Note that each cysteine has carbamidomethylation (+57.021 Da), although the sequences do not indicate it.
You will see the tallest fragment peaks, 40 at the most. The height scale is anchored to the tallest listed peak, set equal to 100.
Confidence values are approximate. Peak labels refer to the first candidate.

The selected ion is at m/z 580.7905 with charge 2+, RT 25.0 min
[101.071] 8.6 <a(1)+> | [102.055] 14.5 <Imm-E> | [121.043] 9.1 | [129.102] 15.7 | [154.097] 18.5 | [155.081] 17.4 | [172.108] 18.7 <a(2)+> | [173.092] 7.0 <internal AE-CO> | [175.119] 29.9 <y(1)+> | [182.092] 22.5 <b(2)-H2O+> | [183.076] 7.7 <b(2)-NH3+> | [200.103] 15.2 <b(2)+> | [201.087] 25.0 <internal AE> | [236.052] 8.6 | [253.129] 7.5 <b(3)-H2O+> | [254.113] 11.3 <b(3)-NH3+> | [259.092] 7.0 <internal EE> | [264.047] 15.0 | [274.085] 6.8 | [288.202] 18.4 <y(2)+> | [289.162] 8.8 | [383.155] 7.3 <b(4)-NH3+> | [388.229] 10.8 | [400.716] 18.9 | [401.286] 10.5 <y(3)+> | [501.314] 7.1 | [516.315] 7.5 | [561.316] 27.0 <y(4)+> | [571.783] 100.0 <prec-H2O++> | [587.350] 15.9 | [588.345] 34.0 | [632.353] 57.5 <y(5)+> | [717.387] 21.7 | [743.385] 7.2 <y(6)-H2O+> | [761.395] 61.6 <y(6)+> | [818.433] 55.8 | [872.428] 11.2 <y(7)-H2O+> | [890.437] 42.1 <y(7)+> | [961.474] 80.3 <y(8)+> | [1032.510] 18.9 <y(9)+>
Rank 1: QAAEEACILR (near certain)
Modified residues: only the fixed ones | Formula: C47H81N15O17S | Theoretical neutral mass: 1159.5656 Da | Taxon: Homo sapiens | Measured neutral mass: 1159.566 Da | Order not shown by the fragments: none

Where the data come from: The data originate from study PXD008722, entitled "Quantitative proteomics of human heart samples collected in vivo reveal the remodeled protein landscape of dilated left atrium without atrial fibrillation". The specimen is from Homo sapiens. Sample details: material: right atrium biopsy; clinical group: mitral valve regurgitation; fraction: 12. Digestion of the proteins employed trypsin. Setup: Q Exactive, HCD.